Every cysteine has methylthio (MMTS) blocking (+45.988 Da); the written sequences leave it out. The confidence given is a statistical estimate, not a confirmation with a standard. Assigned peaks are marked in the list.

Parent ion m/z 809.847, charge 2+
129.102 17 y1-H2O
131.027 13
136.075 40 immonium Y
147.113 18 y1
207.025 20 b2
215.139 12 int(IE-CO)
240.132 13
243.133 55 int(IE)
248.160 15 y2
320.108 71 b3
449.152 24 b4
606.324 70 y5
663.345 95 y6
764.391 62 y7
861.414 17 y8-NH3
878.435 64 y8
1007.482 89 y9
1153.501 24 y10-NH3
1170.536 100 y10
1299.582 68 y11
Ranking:
1. GCIEYENTGPNFTK (0.99)
Chemical formula: C69H103N17O24S2 | Calculated monoisotopic mass: 1617.6803 Da | Share of listed intensity explained: 97% | Cleavages seen: 10 of 13 | Protein: AP-3 complex subunit mu (APM3, P38153) | Location: 413-426 | Precursor neutral mass: 1617.679 Da

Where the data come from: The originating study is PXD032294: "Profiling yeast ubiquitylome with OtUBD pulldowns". The sample comes from Saccharomyces cerevisiae. Experimental condition: material: whole cell lysate, affinity pulldown eluate; medium: YPD; time: mid-exponential phase. Enzyme: trypsin. Instrument for these spectra: Q Exactive.